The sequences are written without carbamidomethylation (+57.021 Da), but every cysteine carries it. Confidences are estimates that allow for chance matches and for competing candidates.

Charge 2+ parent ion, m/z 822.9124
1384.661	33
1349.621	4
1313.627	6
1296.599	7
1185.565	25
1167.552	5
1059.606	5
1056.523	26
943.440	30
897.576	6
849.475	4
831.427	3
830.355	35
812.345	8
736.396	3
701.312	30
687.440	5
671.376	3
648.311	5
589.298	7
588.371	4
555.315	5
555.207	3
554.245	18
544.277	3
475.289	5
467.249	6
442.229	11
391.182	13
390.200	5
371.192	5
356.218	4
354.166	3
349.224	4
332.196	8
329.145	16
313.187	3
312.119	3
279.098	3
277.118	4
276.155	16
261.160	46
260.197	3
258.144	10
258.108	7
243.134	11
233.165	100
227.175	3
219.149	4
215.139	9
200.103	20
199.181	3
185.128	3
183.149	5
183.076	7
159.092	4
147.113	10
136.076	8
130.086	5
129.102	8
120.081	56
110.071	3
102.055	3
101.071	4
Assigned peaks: 147.113 -> y1, 276.155 -> y2, 391.182 -> y3, 554.245 -> y4, 701.312 -> y5, 830.355 -> y6, 943.440 -> y7, 1056.523 -> y8, 1185.565 -> y9, 1313.627 -> y10, 1384.661 -> y11, 261.160 -> b2, 332.196 -> b3, 589.298 -> b5, 129.102 -> y1-18, 130.086 -> y1-17, 258.144 -> y2-18, 812.345 -> y6-18, 1167.552 -> y9-18, 1296.599 -> y10-17, 648.311 -> y10-18(2+), 233.165 -> a2, 185.128 -> int IA, 199.181 -> int LI-28, 200.103 -> int AQ, 215.139 -> int EL-28, 227.175 -> int LI, 243.134 -> int EL, 258.108 -> int QE, 277.118 -> int EF, 279.098 -> int YD, 313.187 -> int IAQ, 329.145 -> int AQE, 356.218 -> int ELI, 371.192 -> int QEL, 390.200 -> int IEF, 442.229 -> int IAQE, 555.207 -> int EFYD, 101.071 -> imm. Q, 102.055 -> imm. E, 120.081 -> imm. F, 136.076 -> imm. Y
Proposed sequence: FIAQELIEFYDEK, 99%
Elemental formula: C78H113N15O24 | Calculated mass: 1643.8083 Da | Error: +1.2 ppm | Neutral mass: 1643.810 Da | Order taken from the database: F1-I2

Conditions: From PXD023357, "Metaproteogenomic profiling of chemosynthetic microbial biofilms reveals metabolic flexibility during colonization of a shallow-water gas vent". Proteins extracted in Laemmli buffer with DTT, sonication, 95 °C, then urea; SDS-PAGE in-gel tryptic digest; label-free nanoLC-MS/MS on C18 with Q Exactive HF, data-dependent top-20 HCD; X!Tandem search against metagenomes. Conditions of this sample: organism: microbial mat metagenome (Epsilon- and Gammaproteobacteria); material: filamentous microbial biofilm; setting: shallow-water marine gas vent, about 3 m depth; extract: total protein, Laemmli buffer and urea, in-gel trypsin digest; method: label-free nanoLC-MS/MS, C18, Q Exactive HF, data-dependent acquisition. Digestion protease: trypsin.